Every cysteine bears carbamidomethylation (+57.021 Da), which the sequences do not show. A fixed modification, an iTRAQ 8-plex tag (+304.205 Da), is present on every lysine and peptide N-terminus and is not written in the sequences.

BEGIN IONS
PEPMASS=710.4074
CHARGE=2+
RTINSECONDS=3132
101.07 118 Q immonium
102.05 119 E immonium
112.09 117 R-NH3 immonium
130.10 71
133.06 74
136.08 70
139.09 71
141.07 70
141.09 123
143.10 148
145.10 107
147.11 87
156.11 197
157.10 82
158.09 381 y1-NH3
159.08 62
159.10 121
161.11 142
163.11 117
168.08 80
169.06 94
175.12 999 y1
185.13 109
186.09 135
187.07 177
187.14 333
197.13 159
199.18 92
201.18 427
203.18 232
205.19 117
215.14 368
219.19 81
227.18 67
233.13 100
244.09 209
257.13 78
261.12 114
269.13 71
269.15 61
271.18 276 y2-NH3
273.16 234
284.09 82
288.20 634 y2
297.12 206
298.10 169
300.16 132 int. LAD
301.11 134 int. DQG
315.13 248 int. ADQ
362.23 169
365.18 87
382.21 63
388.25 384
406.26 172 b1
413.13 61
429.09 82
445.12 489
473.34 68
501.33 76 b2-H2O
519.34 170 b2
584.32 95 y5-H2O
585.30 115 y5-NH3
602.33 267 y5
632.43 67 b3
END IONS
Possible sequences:
* TLLADQGEIR - 0.99
Monoisotopic mass: 1418.8036 Da | Precursor error: -2.4 ppm | Cleavages seen: 6 of 9 | From protein: Metastasis-associated gene family, member 2 (Mta2, B2GV01)

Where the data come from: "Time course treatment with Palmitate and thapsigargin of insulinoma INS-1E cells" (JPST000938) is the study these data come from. In terms of species, the sample is from Rattus rattus. The protease used was trypsin. Instrument and fragmentation method: LTQ Orbitrap Velos, HCD.